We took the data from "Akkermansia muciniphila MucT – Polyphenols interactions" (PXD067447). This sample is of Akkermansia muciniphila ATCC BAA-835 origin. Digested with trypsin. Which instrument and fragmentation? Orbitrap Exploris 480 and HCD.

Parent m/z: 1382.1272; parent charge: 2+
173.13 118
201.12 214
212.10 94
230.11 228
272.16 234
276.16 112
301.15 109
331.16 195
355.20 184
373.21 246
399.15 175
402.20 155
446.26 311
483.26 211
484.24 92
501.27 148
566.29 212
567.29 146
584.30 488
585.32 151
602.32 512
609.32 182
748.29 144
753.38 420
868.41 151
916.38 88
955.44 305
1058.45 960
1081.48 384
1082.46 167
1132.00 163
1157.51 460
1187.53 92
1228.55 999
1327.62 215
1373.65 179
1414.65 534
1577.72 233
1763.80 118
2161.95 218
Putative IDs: {"SLATQTPEGDWYSVAVCSDGSYGIEK": "99%"}
Modifications: none | Calculated monoisotopic mass: 2762.2381 Da | Share of listed intensity explained: 90% | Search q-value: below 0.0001 | Organism: Akkermansia muciniphila | Residues the ladder does not order: S1-L2, P7-D10, G20-S21, G23-I24, E25-K26
Explained peaks: [(276.16, "y2"), (446.26, "y4"), (609.32, "y5"), (753.38, "y7"), (868.41, "y8"), (955.44, "y9"), (1058.45, "y10"), (1157.51, "y11"), (1228.55, "y12"), (1327.62, "y13"), (1414.65, "y14"), (1577.72, "y15"), (1763.80, "y16"), (2161.95, "y20"), (1081.48, "y20²⁺"), (1132.00, "y21²⁺"), (201.12, "b2"), (272.16, "b3"), (373.21, "b4"), (501.27, "b5"), (602.32, "b6"), (355.20, "b4-H2O"), (483.26, "b5-H2O"), (484.24, "b5-NH3"), (584.30, "b6-H2O"), (173.13, "a2"), (212.10, "internal TQ-H2O"), (230.11, "internal TQ"), (301.15, "internal ATQ"), (331.16, "internal TQT"), (399.15, "internal PEGD"), (402.20, "internal ATQT"), (748.29, "internal PEGDWY")]